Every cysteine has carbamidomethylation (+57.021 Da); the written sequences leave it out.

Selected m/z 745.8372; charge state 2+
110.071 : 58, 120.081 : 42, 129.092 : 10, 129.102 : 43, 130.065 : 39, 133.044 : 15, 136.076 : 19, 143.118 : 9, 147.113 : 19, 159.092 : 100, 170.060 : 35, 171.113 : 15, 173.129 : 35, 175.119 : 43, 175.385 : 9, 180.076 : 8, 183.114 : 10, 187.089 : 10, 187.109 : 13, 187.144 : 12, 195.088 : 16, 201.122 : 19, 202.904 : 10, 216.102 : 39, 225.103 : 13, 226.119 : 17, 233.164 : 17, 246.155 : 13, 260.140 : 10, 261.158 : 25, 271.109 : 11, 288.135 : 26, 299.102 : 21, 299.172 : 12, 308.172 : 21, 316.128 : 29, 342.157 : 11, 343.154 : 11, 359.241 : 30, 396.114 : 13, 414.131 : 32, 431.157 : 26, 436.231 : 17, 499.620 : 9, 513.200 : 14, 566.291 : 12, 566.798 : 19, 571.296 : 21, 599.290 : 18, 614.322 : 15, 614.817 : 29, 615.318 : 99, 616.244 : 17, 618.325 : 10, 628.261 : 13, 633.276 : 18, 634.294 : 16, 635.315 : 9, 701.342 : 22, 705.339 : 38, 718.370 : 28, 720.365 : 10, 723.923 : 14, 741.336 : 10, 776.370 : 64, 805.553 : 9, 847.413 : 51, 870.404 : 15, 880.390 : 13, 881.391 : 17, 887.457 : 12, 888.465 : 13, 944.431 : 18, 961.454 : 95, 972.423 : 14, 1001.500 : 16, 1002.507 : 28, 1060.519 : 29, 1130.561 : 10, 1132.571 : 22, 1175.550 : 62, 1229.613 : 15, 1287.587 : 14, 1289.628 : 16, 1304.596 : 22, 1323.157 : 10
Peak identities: 175.119: y1 +R, 246.155: y2 +A, 359.241: y3 +L, 634.294: y5 +CD, 705.339: y6 +A, 776.370: y7 +A, 847.413: y8 +A, 961.454: y9 +N, 1060.519: y10 +V, 1175.550: y11 +D, 1304.596: y12 +E, 316.128: b2 +WE, 431.157: b3 +D, 944.431: y9-NH3, 288.135: a2, 133.044: immonium C(cam), 159.092: immonium W
Shortlist:
  WEDVNAAACDLAR - 99%
Mods: only the fixed ones; Chemical formula: C62H95N19O22S; Precursor mass error: -1.4 ppm; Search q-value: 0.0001; Measured neutral mass: 1489.660 Da; Stretches of unproven order: C9-D10

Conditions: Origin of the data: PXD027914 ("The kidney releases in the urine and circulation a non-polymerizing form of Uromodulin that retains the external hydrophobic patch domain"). The sample material stems from Homo sapiens. Recorded for this sample: material: urine; method: Orbitrap Exploris 480, FAIMS 3 compensation voltages, 180 min gradient. The sample was digested using trypsin. How were the ions fragmented? By HCD.